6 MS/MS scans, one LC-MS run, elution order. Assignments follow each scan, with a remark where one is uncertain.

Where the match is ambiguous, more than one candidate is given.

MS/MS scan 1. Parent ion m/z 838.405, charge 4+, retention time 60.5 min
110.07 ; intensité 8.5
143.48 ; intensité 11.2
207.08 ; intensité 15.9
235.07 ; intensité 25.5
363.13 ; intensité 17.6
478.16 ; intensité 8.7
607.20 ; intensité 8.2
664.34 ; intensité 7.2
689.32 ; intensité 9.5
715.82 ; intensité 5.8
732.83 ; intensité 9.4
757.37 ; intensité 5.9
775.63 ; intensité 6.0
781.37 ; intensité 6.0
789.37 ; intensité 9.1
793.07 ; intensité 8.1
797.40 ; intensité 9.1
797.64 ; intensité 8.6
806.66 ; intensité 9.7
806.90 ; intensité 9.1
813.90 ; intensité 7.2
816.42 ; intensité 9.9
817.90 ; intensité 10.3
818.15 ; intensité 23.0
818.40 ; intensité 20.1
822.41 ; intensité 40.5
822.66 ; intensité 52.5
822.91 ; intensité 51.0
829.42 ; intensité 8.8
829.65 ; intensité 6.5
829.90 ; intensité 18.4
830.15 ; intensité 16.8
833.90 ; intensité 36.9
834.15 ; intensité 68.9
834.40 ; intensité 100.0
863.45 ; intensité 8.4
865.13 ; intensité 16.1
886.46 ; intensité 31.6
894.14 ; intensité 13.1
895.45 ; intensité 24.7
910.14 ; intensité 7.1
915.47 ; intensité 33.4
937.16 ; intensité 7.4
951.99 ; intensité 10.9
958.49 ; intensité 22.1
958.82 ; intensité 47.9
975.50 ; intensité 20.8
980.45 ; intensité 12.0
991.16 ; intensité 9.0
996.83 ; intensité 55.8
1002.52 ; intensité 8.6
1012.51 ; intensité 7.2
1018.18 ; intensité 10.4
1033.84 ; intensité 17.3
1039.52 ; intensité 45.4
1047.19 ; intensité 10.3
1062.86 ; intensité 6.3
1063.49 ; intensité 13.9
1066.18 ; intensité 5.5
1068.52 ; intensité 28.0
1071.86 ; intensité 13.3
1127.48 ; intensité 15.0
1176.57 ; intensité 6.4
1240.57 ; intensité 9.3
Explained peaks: 110.07 Imm-H; 207.08 a2; 235.07 b2; 363.13 b3; 478.16 b4; 607.20 b5; 689.32 y11^2; 715.82 b13-H2O^2; 732.83 y12^2; 789.37 y13^2; 816.42 y21^3; 822.41 precursor-CH4SO^4; 822.66 precursor-CH4SO^4 M+1; 822.91 precursor-CH4SO^4 M+2; 829.90 y14-H2O^2; 833.90 precursor-H2O^4; 834.15 precursor-NH3^4; 834.40 precursor-NH3^4 M+1; 886.46 y23^3; 895.45 y15^2; 915.47 y24^3; 951.99 y16^2; 958.49 y25^3; 958.82 y25^3 M+1; 996.83 y26^3; 1002.52 y17^2; 1039.52 y27^3; 1068.52 y28^3; 1127.48 y9; 1240.57 y10
Putative IDs:
#1 M[Oxidation]SQDESPLARESTILVLSHLMSNDM[Dioxidation]IQTR, probability 0.55
#2 M[Oxidation]SQDESPLARESTILVLSHLM[Dioxidation]SNDMIQTR, probability 0.30
Positional isomers that this scan does not fully resolve.
Observed mass: 3349.591 Da

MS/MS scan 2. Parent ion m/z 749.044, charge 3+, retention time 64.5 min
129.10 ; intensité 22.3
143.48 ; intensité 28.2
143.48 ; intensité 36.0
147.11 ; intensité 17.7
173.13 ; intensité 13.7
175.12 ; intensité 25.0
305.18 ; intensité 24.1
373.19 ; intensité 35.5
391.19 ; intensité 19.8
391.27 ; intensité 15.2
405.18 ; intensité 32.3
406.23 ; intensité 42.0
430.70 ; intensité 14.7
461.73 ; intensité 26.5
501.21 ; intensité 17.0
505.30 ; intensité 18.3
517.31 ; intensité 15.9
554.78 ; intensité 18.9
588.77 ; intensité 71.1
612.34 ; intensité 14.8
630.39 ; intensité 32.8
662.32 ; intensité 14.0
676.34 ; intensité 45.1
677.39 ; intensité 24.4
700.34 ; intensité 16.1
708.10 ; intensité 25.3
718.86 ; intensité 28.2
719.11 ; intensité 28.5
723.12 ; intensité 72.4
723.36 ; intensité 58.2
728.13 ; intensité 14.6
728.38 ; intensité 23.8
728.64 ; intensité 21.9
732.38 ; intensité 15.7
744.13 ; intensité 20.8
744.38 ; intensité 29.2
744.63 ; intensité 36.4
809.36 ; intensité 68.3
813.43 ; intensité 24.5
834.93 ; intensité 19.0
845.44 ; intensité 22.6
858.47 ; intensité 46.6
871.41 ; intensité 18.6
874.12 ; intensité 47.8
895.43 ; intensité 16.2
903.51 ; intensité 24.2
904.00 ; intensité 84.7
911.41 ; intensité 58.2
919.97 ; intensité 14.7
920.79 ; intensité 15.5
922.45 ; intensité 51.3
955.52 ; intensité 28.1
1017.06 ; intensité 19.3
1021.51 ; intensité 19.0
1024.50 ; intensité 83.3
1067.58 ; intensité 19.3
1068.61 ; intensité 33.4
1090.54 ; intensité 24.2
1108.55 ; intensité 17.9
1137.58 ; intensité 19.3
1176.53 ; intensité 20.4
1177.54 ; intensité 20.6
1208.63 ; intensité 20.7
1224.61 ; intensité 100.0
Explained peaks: 129.10 a2; 147.11 y1; 305.18 y3; 405.18 b7^2; 406.23 y4; 461.73 b8^2; 505.30 y5; 554.78 b10^2; 662.32 b6; 809.36 b7; 911.41 y8; 922.45 b8; 1021.51 b9; 1024.50 y9; 1090.54 b10-H2O; 1108.55 b10; 1137.58 y10; 1224.61 y11
Putative IDs:
#1 GVRDYAM[Oxidation]IVSLLM[Dioxidation]NEVTSAK, probability 0.85
Calculated monoisotopic mass: 2244.1130 Da | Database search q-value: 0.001 | Observed mass: 2244.110 Da

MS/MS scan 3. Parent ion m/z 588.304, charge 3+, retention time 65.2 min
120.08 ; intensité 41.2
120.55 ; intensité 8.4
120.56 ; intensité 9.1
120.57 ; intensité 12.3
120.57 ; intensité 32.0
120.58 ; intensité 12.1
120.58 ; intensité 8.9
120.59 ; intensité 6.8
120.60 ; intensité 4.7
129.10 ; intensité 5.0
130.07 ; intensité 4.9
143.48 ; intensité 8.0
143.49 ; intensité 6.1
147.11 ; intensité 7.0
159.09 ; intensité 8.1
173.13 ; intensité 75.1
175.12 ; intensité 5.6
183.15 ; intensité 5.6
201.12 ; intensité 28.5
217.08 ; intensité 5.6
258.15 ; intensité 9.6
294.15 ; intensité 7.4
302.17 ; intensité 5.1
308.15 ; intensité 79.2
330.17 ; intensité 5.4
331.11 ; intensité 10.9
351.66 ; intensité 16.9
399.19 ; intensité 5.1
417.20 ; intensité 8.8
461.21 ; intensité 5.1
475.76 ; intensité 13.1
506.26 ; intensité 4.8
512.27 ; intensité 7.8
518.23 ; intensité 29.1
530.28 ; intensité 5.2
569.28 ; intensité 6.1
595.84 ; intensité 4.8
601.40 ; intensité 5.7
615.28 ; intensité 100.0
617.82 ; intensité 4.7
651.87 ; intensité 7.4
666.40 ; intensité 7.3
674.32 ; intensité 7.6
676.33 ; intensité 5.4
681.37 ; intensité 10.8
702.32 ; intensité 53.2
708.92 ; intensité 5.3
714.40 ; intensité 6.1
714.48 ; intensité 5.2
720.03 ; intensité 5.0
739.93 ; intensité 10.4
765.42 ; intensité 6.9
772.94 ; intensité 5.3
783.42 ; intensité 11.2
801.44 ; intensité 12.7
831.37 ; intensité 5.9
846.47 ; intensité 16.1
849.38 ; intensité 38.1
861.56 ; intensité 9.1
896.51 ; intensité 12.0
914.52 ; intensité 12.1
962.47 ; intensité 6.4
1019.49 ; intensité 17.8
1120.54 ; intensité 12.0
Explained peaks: 120.08 Imm-F; 173.13 a2; 175.12 y1; 201.12 b2; 217.08 internal TD; 302.17 b3; 308.15 y6^2; 330.17 internal ITD; 351.66 y7^2; 399.19 b4-H2O; 417.20 b4; 461.21 y4; 512.27 b5-H2O; 518.23 y5; 530.28 b5; 615.28 y6; 702.32 y7; 783.42 b8-H2O; 801.44 b8; 831.37 y8-H2O; 849.38 y8; 896.51 b9-H2O; 914.52 b9; 962.47 y9; 1019.49 y10; 1120.54 y11
Putative IDs:
#1 SITDILTGLFSPGS[Formyl]GNR, probability 0.85
Calculated monoisotopic mass: 1761.8897 Da | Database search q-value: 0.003 | Observed mass: 1761.890 Da

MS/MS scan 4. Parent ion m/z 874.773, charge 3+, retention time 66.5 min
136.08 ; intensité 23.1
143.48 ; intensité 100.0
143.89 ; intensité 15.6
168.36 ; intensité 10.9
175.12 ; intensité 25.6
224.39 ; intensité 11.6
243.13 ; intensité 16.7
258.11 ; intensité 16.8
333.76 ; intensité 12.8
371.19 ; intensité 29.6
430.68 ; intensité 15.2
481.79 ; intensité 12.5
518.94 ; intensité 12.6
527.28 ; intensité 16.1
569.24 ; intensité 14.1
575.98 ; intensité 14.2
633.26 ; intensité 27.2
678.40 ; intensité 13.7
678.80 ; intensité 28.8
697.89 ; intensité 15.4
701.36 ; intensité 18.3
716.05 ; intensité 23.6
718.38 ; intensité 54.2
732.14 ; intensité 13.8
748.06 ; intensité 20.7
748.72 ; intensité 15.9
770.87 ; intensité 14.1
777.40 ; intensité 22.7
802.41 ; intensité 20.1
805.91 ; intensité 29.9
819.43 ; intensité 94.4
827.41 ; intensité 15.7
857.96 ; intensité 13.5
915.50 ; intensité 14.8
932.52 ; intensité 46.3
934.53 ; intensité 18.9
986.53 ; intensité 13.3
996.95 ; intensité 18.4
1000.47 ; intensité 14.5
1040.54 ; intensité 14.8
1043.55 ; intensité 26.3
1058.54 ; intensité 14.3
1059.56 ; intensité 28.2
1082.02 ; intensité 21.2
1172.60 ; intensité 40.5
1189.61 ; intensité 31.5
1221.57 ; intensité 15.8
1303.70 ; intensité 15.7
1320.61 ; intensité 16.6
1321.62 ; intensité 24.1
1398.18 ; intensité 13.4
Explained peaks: 136.08 Imm-Y; 175.12 y1; 371.19 internal LEQ; 633.26 b6-H2O; 701.36 y6-NH3; 718.38 y6; 802.41 y7-NH3; 819.43 y7; 932.52 y8; 986.53 y17^2; 1043.55 y9-NH3; 1172.60 y10-NH3; 1189.61 y10; 1320.61 b12
Putative IDs:
#1 TDSLSM[Oxidation]PS[Dehydrated]IQYVLEQLTSNQTLR, probability 0.25
Observed mass: 2621.297 Da

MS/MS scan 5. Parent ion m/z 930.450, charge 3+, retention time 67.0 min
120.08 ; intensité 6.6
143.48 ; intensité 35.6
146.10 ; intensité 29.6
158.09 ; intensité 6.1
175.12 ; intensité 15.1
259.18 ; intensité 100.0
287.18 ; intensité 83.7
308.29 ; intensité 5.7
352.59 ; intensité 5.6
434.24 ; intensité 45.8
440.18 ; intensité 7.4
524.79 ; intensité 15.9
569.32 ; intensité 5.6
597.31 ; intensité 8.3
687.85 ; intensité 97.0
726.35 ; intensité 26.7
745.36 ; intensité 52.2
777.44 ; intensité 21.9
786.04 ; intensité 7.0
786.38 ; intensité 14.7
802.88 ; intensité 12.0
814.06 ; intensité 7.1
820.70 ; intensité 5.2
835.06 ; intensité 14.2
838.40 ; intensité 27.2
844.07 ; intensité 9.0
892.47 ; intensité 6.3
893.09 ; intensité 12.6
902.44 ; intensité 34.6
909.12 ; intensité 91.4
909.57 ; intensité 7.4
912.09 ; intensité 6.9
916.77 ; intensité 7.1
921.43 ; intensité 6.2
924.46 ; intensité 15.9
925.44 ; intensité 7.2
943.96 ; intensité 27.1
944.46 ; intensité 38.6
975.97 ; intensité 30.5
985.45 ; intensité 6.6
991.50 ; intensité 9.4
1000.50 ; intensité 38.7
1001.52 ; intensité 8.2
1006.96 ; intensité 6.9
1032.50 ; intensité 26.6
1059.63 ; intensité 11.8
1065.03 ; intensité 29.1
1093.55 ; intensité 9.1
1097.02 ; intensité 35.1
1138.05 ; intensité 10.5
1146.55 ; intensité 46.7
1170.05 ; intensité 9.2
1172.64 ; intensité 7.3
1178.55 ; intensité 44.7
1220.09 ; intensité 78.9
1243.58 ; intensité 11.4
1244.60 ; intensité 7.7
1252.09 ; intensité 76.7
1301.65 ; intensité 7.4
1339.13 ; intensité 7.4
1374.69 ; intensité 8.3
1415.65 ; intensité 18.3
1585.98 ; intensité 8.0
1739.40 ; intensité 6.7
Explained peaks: 120.08 Imm-F; 158.09 y1-NH3; 175.12 y1; 259.18 a2; 287.18 b2; 434.24 b3; 440.18 internal FYE; 524.79 y8^2; 569.32 a4; 597.31 b4; 687.85 y11^2; 726.35 b5; 745.36 y12^2; 777.44 y6; 786.04 y19^3; 786.38 y19^3 M+1; 802.88 y13^2; 835.06 y20^3; 838.40 y14^2; 892.47 y7; 902.44 y15^2; 909.12 precursor-CH4SO^3; 924.46 precursor-H2O^3; 943.96 y16-CH4SO^2; 944.46 y16-CH4SO^2 M+1; 975.97 y16^2; 1000.50 y17-CH4SO^2; 1006.96 b16^2; 1032.50 y17^2; 1065.03 y18-CH4SO^2; 1097.02 y18^2; 1146.55 y9-NH3; 1170.05 y19-NH3^2; 1178.55 y19^2; 1220.09 y20-CH4SO^2; 1243.58 y20-NH3^2; 1252.09 y20^2; 1374.69 y11; 1415.65 b11
Putative IDs:
#1 [Delta:H(2)C(2)]-LFFYEIM[Oxidation]KADDNPDRDWFGVIR, probability 0.85
Calculated monoisotopic mass: 2788.3319 Da | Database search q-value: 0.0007 | Observed mass: 2788.328 Da

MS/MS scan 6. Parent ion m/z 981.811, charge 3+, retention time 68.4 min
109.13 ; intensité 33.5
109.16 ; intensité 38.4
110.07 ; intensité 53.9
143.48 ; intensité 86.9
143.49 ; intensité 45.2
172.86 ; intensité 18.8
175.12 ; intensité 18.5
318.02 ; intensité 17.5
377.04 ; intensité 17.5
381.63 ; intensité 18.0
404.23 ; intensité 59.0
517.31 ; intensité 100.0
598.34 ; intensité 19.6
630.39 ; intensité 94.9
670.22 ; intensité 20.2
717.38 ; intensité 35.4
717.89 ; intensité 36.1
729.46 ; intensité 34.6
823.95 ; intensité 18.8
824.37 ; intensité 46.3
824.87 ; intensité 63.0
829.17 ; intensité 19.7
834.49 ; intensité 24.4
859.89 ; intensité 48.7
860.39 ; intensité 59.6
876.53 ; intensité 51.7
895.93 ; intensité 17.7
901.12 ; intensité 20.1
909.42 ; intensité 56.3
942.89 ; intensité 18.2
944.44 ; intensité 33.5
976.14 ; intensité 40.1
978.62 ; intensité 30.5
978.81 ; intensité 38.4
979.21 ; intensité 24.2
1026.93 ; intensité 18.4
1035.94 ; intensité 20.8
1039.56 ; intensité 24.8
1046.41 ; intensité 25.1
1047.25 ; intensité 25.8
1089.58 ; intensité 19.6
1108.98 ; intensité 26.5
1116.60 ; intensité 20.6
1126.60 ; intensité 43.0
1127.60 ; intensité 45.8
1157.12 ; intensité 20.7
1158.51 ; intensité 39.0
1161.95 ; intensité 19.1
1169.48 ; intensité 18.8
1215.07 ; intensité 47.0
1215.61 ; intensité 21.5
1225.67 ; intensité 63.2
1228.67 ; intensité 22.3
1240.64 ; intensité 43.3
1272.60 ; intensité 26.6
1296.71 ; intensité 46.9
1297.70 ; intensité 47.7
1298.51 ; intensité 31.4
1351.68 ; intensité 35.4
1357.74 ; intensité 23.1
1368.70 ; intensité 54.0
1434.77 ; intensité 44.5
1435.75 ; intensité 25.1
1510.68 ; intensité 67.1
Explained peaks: 110.07 Imm-H; 175.12 y1; 404.23 y3; 517.31 y4; 630.39 y5; 717.38 y12^2; 717.89 y12^2 M+1; 729.46 y6; 824.37 b15^2; 824.87 b15^2 M+1; 859.89 b16^2; 860.39 b16^2 M+1; 876.53 y7; 909.42 b17^2; 976.14 precursor-NH3^3; 1039.56 y8; 1126.60 y9; 1127.60 y9 M+1; 1169.48 b11; 1225.67 y10; 1296.71 y11; 1297.70 y11 M+1; 1298.51 b12; 1510.68 b14
Putative IDs:
#1 NESGEDHSVDVELVHAVSM[Dioxidation]FVILTQR, probability 0.90
Calculated monoisotopic mass: 2942.4080 Da | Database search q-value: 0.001 | Observed mass: 2942.411 Da

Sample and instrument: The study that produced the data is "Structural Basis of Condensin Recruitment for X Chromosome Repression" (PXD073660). The sample comes from Caenorhabditis elegans. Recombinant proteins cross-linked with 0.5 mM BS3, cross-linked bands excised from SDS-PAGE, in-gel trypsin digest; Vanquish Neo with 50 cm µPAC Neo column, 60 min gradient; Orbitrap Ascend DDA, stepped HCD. Experimental condition: treatment: BS3 cross-linking; dose: 0.5 mM BS3; extract: in-gel trypsin digest of cross-linked bands. The protease here was trypsin. The instrument in this experiment was Orbitrap Ascend.